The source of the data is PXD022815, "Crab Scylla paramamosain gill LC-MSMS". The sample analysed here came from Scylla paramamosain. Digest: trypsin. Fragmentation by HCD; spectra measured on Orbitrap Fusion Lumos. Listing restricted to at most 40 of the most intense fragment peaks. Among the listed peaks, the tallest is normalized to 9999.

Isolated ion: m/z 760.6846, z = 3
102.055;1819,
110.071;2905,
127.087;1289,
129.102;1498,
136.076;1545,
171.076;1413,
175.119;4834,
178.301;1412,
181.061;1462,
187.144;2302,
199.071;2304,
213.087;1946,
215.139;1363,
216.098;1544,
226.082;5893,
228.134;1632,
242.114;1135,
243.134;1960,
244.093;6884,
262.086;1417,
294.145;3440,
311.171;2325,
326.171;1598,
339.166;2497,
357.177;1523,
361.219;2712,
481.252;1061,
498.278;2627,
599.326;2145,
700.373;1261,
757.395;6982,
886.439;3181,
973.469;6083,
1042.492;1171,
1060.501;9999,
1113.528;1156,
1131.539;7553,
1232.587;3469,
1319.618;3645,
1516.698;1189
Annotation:
y1: 175.119
y3: 361.219
y4: 498.278
y5: 599.326
y6: 700.373
y7: 757.395
y8: 886.439
y9: 973.469
y10: 1060.501
y11: 1131.539
y12: 1232.587
y13: 1319.618
b2: 244.093
b3: 357.177
y4-NH3: 481.252
y10-H2O: 1042.492
y11-H2O: 1113.528
y16-CH4SO: 1516.698
b2-H2O: 226.082
b3-H2O: 339.166
a1: 102.055
a2: 216.098
internal-TL-CO: 187.144
internal-TL: 215.139
internal-NL: 228.134
internal-LE: 243.134
internal-GGM(+15.99): 262.086
imm H: 110.071
Peptide: ENLETLGGM(+15.99)STASSEGTTHSVR - near certain
PTMs: oxidation on M9; Formula: C90H150N28O39S; Calculated monoisotopic mass: 2279.0336 Da; Backbone bonds with an ion: 14 of 21; Protein's organism: Scylla paramamosain; Residues the ladder does not order: E1-N2, E4-M9, S20-V21